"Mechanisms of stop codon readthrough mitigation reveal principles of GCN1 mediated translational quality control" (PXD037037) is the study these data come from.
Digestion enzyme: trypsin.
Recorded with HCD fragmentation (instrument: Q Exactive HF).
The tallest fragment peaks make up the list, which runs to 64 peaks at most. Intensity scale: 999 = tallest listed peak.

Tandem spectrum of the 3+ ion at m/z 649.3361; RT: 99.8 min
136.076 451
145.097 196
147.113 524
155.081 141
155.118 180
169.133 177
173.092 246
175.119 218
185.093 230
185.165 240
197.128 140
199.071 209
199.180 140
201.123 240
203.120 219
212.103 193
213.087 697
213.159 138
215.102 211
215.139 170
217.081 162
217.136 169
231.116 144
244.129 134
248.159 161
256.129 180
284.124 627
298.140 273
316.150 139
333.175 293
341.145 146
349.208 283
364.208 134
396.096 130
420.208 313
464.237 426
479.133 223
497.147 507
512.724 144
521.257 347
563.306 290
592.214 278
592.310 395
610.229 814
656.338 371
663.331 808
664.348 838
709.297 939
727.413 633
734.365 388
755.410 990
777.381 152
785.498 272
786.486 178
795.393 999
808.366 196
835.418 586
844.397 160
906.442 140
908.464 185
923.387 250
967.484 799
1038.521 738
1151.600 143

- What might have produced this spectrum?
  IVDRDGVPDAIMTVDTTK - 0.99

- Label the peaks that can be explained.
  147.11 y1; 248.16 y2; 349.21 y3; 464.24 y4; 563.31 y5; 664.35 y6; 795.39 y7; 908.46 y8; 213.16 b2; 656.34 b6; 755.41 b7; 967.48 b9; 1038.52 b10; 1151.60 b11; 777.38 y7-H2O; 835.42 b8-NH3; 185.17 a2; 727.41 a7; 284.12 int. PDA; 298.14 int. TVD-H2O; 316.15 int. TVD

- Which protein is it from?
  Nuclear RNAi defective-3 protein (nrde-3, Q21691, Caenorhabditis elegans), residues 307 to 324.

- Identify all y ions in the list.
  y1, y2, y3, y4, y5, y6, y7 and y8.

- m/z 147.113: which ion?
  It is y1 at m/z 147.113: the last residue (K), charge 1+.

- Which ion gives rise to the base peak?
  At m/z 795.393 the ion is y7, which denotes the last 7 residues (MTVDTTK), charge 1+.